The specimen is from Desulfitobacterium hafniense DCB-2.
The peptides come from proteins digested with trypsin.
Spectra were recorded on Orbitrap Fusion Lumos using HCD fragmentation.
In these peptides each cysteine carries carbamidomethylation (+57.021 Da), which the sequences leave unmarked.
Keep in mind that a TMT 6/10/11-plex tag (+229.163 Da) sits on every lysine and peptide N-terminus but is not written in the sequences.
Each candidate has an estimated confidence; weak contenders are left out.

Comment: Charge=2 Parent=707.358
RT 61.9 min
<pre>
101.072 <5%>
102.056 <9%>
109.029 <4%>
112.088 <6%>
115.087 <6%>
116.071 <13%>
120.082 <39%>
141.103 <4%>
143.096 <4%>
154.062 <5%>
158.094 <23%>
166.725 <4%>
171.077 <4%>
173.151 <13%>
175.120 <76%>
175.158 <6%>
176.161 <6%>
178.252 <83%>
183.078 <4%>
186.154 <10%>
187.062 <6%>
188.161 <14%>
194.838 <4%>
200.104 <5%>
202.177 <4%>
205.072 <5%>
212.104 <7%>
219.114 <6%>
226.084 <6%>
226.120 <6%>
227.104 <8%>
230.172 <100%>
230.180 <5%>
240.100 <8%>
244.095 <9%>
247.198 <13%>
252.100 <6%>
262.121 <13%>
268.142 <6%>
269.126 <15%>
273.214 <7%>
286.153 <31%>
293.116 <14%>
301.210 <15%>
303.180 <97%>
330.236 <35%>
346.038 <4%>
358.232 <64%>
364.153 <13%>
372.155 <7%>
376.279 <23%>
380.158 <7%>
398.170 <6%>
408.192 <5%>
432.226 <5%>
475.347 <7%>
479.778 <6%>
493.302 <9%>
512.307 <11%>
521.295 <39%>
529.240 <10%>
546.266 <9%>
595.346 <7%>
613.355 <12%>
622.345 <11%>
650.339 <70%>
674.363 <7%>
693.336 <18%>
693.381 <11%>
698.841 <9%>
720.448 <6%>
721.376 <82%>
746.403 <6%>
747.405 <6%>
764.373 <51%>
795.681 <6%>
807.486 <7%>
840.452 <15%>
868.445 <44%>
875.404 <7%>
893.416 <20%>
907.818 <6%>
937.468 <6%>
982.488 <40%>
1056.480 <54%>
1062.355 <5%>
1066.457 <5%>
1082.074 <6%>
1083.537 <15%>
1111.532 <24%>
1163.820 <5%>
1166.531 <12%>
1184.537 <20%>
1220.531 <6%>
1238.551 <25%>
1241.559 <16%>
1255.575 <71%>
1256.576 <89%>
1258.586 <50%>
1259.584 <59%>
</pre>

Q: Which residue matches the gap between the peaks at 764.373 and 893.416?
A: Delta = 129.043; match: glutamate (E) (residue mass 129.043).

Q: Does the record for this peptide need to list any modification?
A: Nope.

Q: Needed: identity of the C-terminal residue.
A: It is arginine (R).

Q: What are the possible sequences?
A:
1. QYEAFNEQR, very high

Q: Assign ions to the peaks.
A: whole tag (230.172), y2 (303.180), b4 (721.376), y1 (175.120), b3 (650.339), b1 (358.232), y8 (1056.480), y6 (764.373), b5 (868.445), b6 (982.488), b2 (521.295), Imm-F (120.082), a1 (330.236), y2-NH3 (286.153), b7 (1111.532), y1-NH3 (158.094), y7 (893.416), y5 (693.336), a7 (1083.537), a5 (840.452), int(YE) (293.116), int(YEA) (364.153), int(FN) (262.121), a3 (622.345), a4 (693.381), y4-NH3 (529.240), precursor-NH3++ (698.841), a2 (493.302), y4 (546.266), int(NE) (244.095), Imm-E (102.056), y7-H2O (875.404), int(NEQ) (372.155), Imm-R-NH3 (112.088), int(AF) (219.114), int(NE-H2O) (226.084), y3 (432.226), Imm-Q (101.072)

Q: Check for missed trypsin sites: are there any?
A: Zero missed sites.

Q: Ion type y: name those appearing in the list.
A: y1, y2, y3, y4, y5, y6, y7 and y8.

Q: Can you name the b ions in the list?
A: b1, b2, b3, b4, b5, b6 and b7.

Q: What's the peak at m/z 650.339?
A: m/z 650.339 is identified as b3, representing the first 3 residues (QYE), charge 1+.